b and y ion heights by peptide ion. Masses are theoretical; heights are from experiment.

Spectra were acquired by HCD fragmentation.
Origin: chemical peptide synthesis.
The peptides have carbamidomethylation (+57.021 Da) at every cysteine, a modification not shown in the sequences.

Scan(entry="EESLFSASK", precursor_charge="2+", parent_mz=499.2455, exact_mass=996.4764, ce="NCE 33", peakList=[(147.113, 39, "y1"), (234.145, 37, "y2"), (259.092, 12, "b2"), (270.145, 5, "y5++"), (305.182, 22, "y3"), (326.687, 4, "y6++"), (346.124, 3, "b3"), (392.214, 67, "y4"), (539.282, 100, "y5"), (652.366, 17, "y6"), (739.398, 39, "y7")])

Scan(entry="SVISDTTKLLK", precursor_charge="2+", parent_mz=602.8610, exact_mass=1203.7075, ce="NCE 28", peakList=[(147.113, 12, "y1"), (187.108, 52, "b2"), (260.197, 5, "y2"), (300.192, 11, "b3"), (373.281, 4, "y3"), (387.224, 3, "b4"), (409.753, 2, "y7++"), (453.269, 12, "y8++"), (501.376, 2, "y4"), (509.811, 74, "y9++"), (559.345, 6, "y10++"), (703.471, 12, "y6"), (704.346, 1, "b7"), (818.498, 22, "y7"), (832.441, 3, "b8"), (905.530, 100, "y8"), (945.525, 8, "b9"), (1018.614, 71, "y9"), (1058.609, 6, "b10")])

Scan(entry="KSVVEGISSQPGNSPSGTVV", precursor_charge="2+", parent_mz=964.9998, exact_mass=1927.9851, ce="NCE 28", peakList=[(216.134, 2, "b2"), (217.155, 7, "y2"), (315.203, 5, "b3"), (318.202, 1, "y3"), (375.224, 1, "y4"), (414.271, 13, "b4"), (462.256, 1, "y5"), (543.314, 15, "b5"), (559.309, 58, "y6"), (585.312, 2, "b12++"), (600.335, 4, "b6"), (642.333, 1, "b13++"), (646.341, 17, "y7"), (685.849, 11, "b14++"), (713.419, 46, "b7"), (734.376, 2, "b15++"), (760.384, 2, "y8"), (777.892, 2, "b16++"), (800.451, 13, "b8"), (806.402, 2, "b17++"), (817.405, 2, "y9"), (856.926, 11, "b18++"), (887.483, 10, "b9"), (906.460, 6, "b19++"), (914.458, 100, "y10"), (1015.542, 86, "b10"), (1042.516, 4, "y11"), (1112.595, 2, "b11"), (1129.548, 2, "y12"), (1169.616, 4, "b12"), (1216.580, 4, "y13"), (1283.659, 11, "b13"), (1370.691, 14, "b14"), (1386.686, 1, "y15")])

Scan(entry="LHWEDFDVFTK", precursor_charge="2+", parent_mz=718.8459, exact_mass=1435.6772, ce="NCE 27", peakList=[(147.113, 5, "y1"), (248.160, 12, "y2"), (251.150, 100, "b2"), (395.229, 11, "y3"), (437.230, 17, "b3"), (472.201, 1, "b7++"), (494.297, 11, "y4"), (521.735, 1, "b8++"), (566.272, 3, "b4"), (593.774, 1, "y9++"), (595.269, 1, "b9++"), (609.324, 2, "y5"), (645.793, 1, "b10++"), (662.304, 47, "y10++"), (681.299, 3, "b5"), (756.393, 5, "y6"), (828.367, 1, "b6"), (871.420, 6, "y7"), (943.394, 5, "b7"), (1000.462, 13, "y8"), (1042.463, 5, "b8"), (1186.542, 56, "y9"), (1189.531, 3, "b9"), (1290.579, 1, "b10"), (1323.600, 1, "y10")])